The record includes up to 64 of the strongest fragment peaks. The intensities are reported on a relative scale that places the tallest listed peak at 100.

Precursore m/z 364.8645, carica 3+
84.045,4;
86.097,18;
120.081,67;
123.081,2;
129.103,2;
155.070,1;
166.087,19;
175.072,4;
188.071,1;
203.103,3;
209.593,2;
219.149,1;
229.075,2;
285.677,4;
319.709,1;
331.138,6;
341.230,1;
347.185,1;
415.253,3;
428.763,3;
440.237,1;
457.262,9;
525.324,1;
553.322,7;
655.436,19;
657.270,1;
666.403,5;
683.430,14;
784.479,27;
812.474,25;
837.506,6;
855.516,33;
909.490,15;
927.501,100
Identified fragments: y1 at 166.087, y7^2 at 440.237, b4 at 457.262, b5^2 at 285.677, b6 at 683.430, b7 at 812.474, b8 at 927.501, b5-NH3 at 553.322, b6-NH3 at 666.403, b8-H2O at 909.490, a6 at 655.436, a7 at 784.479, E-H2O immonium at 84.045, L/I immonium at 86.097, F immonium at 120.081
Best candidate: GRSRLLEDF [confident, 99%]
Modifications: none; Chemical formula: C47H77N15O15; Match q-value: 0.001; Precursor neutral mass: 1091.572 Da; Order taken from the database: G1-R2, S3-R4

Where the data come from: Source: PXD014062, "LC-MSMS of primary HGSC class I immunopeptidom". Taxon: Homo sapiens. The sample: material: ovarian tumor tissue; clinical group: high-grade serous ovarian carcinoma; extract: MHC class I immunoprecipitated peptides (W6/32). No protease was used to prepare these peptides. Data acquired on Q Exactive HF.